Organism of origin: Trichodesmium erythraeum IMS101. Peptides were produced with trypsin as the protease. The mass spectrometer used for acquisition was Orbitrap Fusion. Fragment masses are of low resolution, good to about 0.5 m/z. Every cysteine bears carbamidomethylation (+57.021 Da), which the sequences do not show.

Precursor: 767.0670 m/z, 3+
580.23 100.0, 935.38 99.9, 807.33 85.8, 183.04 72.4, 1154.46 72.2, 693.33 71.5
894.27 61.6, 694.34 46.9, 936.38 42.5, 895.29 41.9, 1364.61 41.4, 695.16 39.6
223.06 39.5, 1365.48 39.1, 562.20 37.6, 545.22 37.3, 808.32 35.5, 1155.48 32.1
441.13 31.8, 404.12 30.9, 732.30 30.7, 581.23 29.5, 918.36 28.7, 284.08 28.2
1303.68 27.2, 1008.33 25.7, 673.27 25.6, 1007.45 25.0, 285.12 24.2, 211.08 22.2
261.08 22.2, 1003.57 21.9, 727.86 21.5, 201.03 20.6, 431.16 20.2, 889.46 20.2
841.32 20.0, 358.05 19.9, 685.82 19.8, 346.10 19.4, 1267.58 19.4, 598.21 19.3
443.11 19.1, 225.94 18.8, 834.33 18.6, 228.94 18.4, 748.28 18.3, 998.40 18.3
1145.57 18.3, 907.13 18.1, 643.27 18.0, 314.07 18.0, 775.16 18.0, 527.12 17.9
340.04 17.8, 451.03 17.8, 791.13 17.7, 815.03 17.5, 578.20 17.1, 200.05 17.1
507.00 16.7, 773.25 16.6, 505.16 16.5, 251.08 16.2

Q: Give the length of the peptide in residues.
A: 19 residues in total.

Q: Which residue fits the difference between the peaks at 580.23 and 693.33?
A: It works out to 113.10, which fits leucine or isoleucine (L/I) (residue mass 113.08).

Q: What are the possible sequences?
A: HILSEINQPIFLSFDNFHK
Estimated confidence: confident

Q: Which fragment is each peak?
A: b3 2+ 183.04; a2 223.06; b2 251.08; y2 284.08; b3-H2O 346.10; b7 2+ or y6 2+ 404.12; y3 431.16; y4-H2O 527.12; y4 545.22; b5-H2O 562.20; y9 2+ 578.20; b5 580.23; b5 isotope 581.23; y5-NH3 643.27; b6 693.33; y6 or b7 807.33; y7 894.27; y7 isotope 895.29; b8-NH3 918.36; b8 935.38; b8 isotope 936.38; y8 1007.45; b17 2+ 1008.33; b10 1145.57; y9 1154.46; y9 isotope 1155.48; y10 1267.58; y11 1364.61; y11 isotope 1365.48

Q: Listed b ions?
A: b2, b3, b5, b6, b8, b10 and b17.